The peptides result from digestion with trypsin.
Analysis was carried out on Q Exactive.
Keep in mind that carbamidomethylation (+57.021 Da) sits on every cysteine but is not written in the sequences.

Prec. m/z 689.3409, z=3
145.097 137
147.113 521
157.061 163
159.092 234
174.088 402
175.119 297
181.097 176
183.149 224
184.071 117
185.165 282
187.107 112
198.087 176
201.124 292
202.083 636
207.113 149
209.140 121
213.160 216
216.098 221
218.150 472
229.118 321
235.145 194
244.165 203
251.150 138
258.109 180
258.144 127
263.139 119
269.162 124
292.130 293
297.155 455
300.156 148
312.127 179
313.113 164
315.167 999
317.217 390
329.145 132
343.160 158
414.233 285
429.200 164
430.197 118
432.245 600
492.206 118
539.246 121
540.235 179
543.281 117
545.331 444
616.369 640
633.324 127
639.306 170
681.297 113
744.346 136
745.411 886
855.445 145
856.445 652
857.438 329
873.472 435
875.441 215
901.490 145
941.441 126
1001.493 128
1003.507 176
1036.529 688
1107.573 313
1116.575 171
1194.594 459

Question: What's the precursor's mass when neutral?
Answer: By the relation M = (m/z − 1.00728) × 3, M is 2065.001 Da.

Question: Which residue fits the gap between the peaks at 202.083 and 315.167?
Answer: Subtraction gives 113.084, which matches the residue mass of leucine or isoleucine (L/I) (113.084).

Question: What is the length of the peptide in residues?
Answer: Number of residues: 19.

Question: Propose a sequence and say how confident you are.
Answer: NSIVENSQSAYQEALDVAK (high, 99%)

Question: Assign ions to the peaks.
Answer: 147.113 y1, 174.088 a2, 184.071 b2-H2O, 185.165 internal IV-CO, 198.087 internal SQ-H2O, 201.124 y2-NH3, 202.083 b2, 213.160 internal IV, 216.098 internal SQ, 218.150 y2, 229.118 internal VE, 258.109 internal QE, 292.130 internal YQ, 297.155 b3-H2O, 300.156 internal ALD, 315.167 b3, 317.217 y3, 329.145 internal QEA, 343.160 internal VEN, 414.233 b4, 429.200 internal EALD, 430.197 internal VENS, 432.245 y4, 492.206 internal AYQE, 543.281 b5, 545.331 y5, 616.369 y6, 639.306 b6-H2O, 744.346 b7, 745.411 y7, 855.445 y8-H2O, 856.445 y8-NH3, 873.472 y8, 941.441 b9-H2O, 1036.529 y9, 1107.573 y10, 1194.594 y11

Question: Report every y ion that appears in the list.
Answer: y1, y2, y3, y4, y5, y6, y7, y8, y9, y10 and y11.

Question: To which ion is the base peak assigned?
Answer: The peak at m/z 315.167 is b3: the first 3 residues (NSI), charge 1+.

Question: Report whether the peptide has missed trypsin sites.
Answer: No missed cleavages.

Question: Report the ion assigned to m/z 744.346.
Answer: The annotation at m/z 744.346 is b7, which stands for the first 7 residues (NSIVENS), charge 1+.